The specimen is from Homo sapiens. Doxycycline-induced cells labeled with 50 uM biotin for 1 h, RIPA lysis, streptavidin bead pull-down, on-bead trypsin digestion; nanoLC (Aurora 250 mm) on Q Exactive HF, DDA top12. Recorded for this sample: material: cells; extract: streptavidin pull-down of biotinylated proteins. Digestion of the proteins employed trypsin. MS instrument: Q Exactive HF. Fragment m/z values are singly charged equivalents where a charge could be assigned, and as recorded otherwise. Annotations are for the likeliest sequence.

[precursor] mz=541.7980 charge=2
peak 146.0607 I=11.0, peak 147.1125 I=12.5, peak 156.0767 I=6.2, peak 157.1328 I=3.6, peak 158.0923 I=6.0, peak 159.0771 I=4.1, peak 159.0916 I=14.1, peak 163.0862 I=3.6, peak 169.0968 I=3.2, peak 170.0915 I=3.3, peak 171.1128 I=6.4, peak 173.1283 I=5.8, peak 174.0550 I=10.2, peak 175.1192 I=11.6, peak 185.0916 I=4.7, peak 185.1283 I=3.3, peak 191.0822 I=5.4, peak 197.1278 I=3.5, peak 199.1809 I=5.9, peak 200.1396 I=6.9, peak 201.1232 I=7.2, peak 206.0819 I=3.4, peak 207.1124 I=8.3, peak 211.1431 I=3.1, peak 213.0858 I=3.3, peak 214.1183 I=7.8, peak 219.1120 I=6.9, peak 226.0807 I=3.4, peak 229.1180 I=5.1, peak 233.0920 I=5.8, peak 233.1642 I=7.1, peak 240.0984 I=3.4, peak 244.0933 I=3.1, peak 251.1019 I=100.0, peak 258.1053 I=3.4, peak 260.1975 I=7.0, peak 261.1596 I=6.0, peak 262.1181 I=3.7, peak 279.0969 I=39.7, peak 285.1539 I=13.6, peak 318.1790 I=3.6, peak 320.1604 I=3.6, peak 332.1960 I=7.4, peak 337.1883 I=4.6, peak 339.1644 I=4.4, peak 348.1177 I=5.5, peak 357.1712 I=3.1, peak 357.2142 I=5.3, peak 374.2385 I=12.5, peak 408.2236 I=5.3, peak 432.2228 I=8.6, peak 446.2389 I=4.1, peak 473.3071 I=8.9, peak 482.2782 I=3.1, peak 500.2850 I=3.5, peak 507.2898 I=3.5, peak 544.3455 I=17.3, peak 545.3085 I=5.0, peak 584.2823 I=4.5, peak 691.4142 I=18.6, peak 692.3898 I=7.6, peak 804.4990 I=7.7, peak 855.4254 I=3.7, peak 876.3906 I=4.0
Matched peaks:
* 147.1125 = y1
* 260.1975 = y2
* 374.2385 = y3
* 473.3071 = y4
* 544.3455 = y5
* 691.4142 = y6
* 804.4990 = y7
* 279.0969 = b2
* 357.2142 = y3-NH3
* 251.1019 = a2
* 171.1128 = int AV
* 214.1183 = int VN
* 219.1120 = int FA
* 233.1642 = int LF-CO
* 261.1596 = int LF
* 285.1539 = int AVN
* 318.1790 = int FAV
* 332.1960 = int LFA
* 432.2228 = int FAVN
ID: DYLFAVNIK
Match confidence: firm
PTMs: none; Molecular formula: C52H79N11O14; Monoisotopic mass: 1081.5808 Da; Precursor error: +0.6 ppm; Share of listed intensity explained: 56%; Cleavages seen: 7 of 8; Protein match: Cap-specific mRNA (nucleoside-2'-O-)-methyltransferase 1 (CMTR1, Q8N1G2); Taxon: Homo sapiens; Observed mass: 1081.581 Da; Stretches of unproven order: D1-Y2